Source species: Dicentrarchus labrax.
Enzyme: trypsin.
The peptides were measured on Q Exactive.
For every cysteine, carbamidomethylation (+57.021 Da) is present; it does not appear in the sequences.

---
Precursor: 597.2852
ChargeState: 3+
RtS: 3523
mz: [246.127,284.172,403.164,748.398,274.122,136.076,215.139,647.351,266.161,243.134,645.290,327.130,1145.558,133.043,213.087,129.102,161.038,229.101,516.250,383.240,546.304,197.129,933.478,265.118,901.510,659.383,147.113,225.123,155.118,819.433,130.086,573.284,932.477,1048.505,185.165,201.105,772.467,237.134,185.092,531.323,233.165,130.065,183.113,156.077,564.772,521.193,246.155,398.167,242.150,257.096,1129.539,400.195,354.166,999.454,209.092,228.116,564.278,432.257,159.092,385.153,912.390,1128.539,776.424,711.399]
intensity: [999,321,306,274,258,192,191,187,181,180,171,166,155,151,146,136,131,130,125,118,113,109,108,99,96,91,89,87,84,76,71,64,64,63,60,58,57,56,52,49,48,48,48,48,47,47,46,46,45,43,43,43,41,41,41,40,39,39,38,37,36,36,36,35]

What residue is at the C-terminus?
Lysine, written K.

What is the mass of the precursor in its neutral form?
The value is 1788.834 Da, the product of (m/z − 1.00728) and 3.

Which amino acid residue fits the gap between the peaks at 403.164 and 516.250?
Measured gap 113.086 versus residue mass 113.084: a match to leucine or isoleucine (L/I).

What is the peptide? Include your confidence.
CIELEPDNATTYVHK (confidence 0.99)

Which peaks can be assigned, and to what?
| m/z | ion |
|---|---|
| 147.113 | y1+ |
| 284.172 | y2+ |
| 383.240 | y3+ |
| 546.304 | y4+ |
| 647.351 | y5+ |
| 748.398 | y6+ |
| 819.433 | y7+ |
| 933.478 | y8+ |
| 1048.505 | y9+ |
| 1145.558 | y10+ |
| 573.284 | y10++ |
| 274.122 | b2+ |
| 403.164 | b3+ |
| 516.250 | b4+ |
| 645.290 | b5+ |
| 129.102 | y1-H2O+ |
| 130.086 | y1-NH3+ |
| 266.161 | y2-H2O+ |
| 1128.539 | y10-NH3+ |
| 564.278 | y10-H2O++ |
| 564.772 | y10-NH3++ |
| 385.153 | b3-H2O+ |
| 133.043 | a1+ |
| 246.127 | a2+ |
| 185.092 | PD-CO internal |
| 213.087 | PD internal |
| 215.139 | IE-CO internal |
| 225.123 | IE-H2O internal |
| 237.134 | VH internal |
| 243.134 | IE internal |
| 265.118 | TY internal |
| 327.130 | PDN internal |
| 398.167 | PDNA internal |
| 400.195 | YVH internal |
| 136.076 | Imm-Y |
| 1129.539 | y10-NH3+ iso1 |